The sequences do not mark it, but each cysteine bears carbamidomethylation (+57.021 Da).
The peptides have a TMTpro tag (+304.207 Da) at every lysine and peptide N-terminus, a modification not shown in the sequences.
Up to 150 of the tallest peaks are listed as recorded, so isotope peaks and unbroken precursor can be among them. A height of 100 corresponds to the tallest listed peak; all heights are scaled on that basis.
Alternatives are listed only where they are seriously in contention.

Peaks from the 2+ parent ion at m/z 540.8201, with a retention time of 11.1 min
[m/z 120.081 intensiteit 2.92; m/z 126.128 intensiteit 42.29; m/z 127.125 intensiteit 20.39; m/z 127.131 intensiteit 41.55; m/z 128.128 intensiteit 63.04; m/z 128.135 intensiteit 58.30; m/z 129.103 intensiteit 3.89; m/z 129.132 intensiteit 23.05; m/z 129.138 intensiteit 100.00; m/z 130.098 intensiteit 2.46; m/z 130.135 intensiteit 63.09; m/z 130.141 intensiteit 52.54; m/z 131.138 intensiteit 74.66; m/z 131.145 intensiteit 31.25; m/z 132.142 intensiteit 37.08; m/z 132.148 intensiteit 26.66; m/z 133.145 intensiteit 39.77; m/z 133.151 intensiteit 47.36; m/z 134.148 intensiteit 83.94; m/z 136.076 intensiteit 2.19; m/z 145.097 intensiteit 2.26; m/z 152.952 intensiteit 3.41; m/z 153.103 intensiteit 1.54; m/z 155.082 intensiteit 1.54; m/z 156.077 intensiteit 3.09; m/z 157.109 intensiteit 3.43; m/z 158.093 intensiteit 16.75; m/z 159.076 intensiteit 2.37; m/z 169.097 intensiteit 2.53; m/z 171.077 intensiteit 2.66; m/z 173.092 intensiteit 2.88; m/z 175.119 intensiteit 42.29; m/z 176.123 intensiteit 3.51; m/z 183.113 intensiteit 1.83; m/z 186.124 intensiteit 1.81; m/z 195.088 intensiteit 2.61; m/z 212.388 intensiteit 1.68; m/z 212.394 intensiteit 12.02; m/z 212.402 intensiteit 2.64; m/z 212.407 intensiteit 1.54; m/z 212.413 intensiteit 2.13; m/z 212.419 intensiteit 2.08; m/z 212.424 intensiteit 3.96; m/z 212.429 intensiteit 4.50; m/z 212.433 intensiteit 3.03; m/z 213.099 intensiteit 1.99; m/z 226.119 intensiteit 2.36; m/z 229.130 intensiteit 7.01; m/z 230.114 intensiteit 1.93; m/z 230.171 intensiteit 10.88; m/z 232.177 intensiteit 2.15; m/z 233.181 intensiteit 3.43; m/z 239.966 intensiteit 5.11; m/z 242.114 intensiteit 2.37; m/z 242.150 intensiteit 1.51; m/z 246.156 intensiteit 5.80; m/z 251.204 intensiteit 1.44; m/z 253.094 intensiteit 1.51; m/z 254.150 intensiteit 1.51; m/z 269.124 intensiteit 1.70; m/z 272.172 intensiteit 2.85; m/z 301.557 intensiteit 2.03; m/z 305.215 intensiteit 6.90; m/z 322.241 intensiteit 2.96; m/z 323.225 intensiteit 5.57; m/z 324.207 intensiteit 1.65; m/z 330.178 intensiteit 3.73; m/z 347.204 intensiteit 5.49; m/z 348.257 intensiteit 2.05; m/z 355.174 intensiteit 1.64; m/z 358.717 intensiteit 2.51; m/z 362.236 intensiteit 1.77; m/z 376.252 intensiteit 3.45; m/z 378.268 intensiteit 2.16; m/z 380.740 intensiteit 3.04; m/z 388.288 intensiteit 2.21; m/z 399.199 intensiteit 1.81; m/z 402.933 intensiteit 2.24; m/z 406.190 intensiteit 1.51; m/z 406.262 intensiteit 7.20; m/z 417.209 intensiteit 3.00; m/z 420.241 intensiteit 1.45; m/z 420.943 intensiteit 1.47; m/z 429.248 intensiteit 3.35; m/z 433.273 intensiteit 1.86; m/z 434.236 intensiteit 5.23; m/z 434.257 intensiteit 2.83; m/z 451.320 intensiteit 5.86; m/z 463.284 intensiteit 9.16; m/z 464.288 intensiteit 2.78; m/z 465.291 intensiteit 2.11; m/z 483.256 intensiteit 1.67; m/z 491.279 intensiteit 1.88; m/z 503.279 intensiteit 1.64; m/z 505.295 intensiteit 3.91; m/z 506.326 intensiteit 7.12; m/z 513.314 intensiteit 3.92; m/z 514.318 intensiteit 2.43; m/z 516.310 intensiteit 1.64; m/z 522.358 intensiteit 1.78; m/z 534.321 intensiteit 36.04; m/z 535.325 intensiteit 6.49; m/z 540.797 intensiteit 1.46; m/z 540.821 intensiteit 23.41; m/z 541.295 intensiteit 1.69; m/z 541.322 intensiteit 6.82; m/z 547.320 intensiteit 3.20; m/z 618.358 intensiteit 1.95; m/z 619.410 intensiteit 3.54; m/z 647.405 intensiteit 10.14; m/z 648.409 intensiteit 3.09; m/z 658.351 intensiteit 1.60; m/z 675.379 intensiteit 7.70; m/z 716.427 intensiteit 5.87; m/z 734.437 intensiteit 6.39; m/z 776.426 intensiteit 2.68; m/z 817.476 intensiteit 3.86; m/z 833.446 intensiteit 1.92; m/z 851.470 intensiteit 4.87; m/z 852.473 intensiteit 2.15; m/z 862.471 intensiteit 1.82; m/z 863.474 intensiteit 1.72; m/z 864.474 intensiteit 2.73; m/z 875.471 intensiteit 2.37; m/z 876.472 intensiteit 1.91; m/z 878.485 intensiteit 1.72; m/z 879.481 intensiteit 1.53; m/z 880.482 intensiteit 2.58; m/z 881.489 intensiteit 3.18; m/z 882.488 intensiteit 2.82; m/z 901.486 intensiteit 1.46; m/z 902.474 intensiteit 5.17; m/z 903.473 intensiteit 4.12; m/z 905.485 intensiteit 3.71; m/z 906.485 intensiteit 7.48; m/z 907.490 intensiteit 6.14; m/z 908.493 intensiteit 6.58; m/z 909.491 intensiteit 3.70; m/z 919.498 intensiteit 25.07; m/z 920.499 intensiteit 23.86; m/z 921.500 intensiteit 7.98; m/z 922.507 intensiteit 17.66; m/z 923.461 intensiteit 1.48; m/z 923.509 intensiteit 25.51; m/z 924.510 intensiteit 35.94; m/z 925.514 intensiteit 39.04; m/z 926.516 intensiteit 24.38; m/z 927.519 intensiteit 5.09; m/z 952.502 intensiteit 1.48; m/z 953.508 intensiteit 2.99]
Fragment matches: 126.128 [reporter ion] | 127.125 [reporter ion] | 127.131 [reporter ion] | 128.128 [reporter ion] | 128.135 [reporter ion] | 129.132 [reporter ion] | 129.138 [reporter ion] | 130.135 [reporter ion] | 130.141 [reporter ion] | 131.138 [reporter ion] | 131.145 [reporter ion] | 132.142 [reporter ion] | 132.148 [reporter ion] | 133.145 [reporter ion] | 133.151 [reporter ion] | 134.148 [reporter ion] | 157.109 [y1-H2O] | 158.093 [y1-NH3] | 175.119 [y1] | 176.123 [y1 M+1] | 229.130 [y2-NH3] | 242.150 [internal-GAI] | 246.156 [y2] | 305.215 [intact tag] | 330.178 [y3-NH3] | 347.204 [y3] | 378.268 [a1] | 406.262 [b1] | 417.209 [y4-NH3] | 434.236 [y4] | 463.284 [b2] | 464.288 [b2 M+1] | 506.326 [a3] | 516.310 [b3-H2O] | 534.321 [b3] | 535.325 [b3 M+1] | 540.821 [prec++] | 541.322 [prec++ M+1] | 547.320 [y5] | 618.358 [y6] | 619.410 [a4] | 647.405 [b4] | 648.409 [b4 M+1] | 658.351 [y7-NH3] | 675.379 [y7] | 716.427 [b5-H2O] | 734.437 [b5] | 817.476 [b6-H2O]
Matches: {"TGAISTAR": 0.99}
Molecular formula: C39[13C]7H82N12[15N]2O15
Monoisotopic mass: 1079.6260 Da
Precursor error: -0.3 ppm
Bond coverage: 7 of 7
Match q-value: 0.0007
Protein: Sulfite oxidase, mitochondrial (Suox, Q07116)
Position in protein: 286-293
Precursor neutral mass: 1079.626 Da

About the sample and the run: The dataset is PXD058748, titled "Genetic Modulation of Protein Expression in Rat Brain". Sample from Rattus norvegicus. Experimental condition: material: whole brain. Cleaved with trypsin. Which instrument and fragmentation? Orbitrap Fusion and HCD.